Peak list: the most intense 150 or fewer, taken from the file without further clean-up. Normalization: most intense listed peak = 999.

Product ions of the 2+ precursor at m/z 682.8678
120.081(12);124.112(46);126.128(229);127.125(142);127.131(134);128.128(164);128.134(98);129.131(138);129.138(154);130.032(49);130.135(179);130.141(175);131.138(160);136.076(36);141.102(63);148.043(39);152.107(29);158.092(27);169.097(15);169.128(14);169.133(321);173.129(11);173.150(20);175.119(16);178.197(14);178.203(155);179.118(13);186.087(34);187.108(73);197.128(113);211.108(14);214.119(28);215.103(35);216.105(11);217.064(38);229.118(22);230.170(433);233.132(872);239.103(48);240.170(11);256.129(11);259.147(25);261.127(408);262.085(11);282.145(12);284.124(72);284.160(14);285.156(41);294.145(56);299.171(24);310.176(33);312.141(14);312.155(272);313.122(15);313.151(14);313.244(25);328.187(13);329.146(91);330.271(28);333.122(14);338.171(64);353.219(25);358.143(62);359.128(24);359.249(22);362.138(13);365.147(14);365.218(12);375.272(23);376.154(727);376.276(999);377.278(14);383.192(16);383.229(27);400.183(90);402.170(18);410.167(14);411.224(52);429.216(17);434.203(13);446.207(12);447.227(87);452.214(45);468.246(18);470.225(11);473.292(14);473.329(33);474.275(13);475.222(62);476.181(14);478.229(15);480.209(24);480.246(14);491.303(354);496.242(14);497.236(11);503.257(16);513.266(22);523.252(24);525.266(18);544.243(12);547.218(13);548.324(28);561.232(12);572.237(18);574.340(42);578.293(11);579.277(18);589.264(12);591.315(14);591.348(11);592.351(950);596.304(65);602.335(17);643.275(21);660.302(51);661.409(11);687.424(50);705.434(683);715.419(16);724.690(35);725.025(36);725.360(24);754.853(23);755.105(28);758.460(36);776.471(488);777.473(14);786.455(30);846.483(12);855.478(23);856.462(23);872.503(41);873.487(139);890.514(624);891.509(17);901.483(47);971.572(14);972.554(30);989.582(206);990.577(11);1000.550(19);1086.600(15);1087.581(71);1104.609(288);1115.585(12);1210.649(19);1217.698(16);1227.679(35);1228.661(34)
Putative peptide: M(+15.99)IDVNALTDK(+229.16)
Chance of being right: 99%
Modifications: oxidation on M1 and a TMT 6/10/11-plex tag on K10 | Calculated mass: 1363.7220 Da | Precursor mass error: -0.7 ppm | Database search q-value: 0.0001 | From protein: Xaa-Pro aminopeptidase 1 (Xpnpep1, Q6P1B1) | Position in protein: 571-580 | Measured neutral mass: 1363.721 Da | Order not shown by the fragments: none
Peaks accounted for: 126.13 is reporter | 127.13 is reporter | 127.13 is reporter | 128.13 is reporter | 128.13 is reporter | 129.13 is reporter | 129.14 is reporter | 130.14 is reporter | 130.14 is reporter | 131.14 is reporter | 158.09 is int NA-CO | 186.09 is int NA | 187.11 is int DV-CO | 197.13 is b2-CH4SO | 214.12 is int VN | 215.10 is int DV | 216.11 is int DV M+1 | 229.12 is int ID | 230.17 is whole tag | 233.13 is a2 | 261.13 is b2 | 285.16 is int VNA | 299.17 is int NAL | 312.16 is b3-CH4SO | 328.19 is int IDV | 329.15 is int DVN | 358.14 is b3-H2O | 359.25 is y1-NH3 | 376.15 is b3 | 376.28 is y1 | 377.28 is y1 M+1 | 400.18 is int DVNA | 411.22 is b4-CH4SO | 447.23 is a4 | 473.29 is y2-H2O | 474.28 is y2-NH3 | 475.22 is b4 | 491.30 is y2 | 525.27 is b5-CH4SO | 572.24 is b5-NH3 | 574.34 is y3-H2O | 589.26 is b5 | 592.35 is y3 | 596.30 is b6-CH4SO | 643.28 is b6-NH3 | 660.30 is b6 | 687.42 is y4-H2O | 705.43 is y4 | 758.46 is y5-H2O | 776.47 is y5 | 777.47 is y5 M+1 | 872.50 is y6-H2O | 873.49 is y6-NH3 | 890.51 is y6 | 891.51 is y6 M+1 | 971.57 is y7-H2O | 972.55 is y7-NH3 | 989.58 is y7 | 990.58 is y7 M+1 | 1086.60 is y8-H2O | 1087.58 is y8-NH3 | 1104.61 is y8 | 1217.70 is y9

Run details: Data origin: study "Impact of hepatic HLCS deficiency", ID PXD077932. This sample is of Mus musculus origin. Conditions of this sample: run type: fraction series; material: liver; genotype: Hlcs floxed; time: 24 h fasted; tmt mix: eGFP-injected control and iCre-injected Hlcs liver knockout; fraction: 19. Enzyme used for proteolysis: trypsin. Recorded with HCD fragmentation (instrument: Orbitrap Fusion Lumos).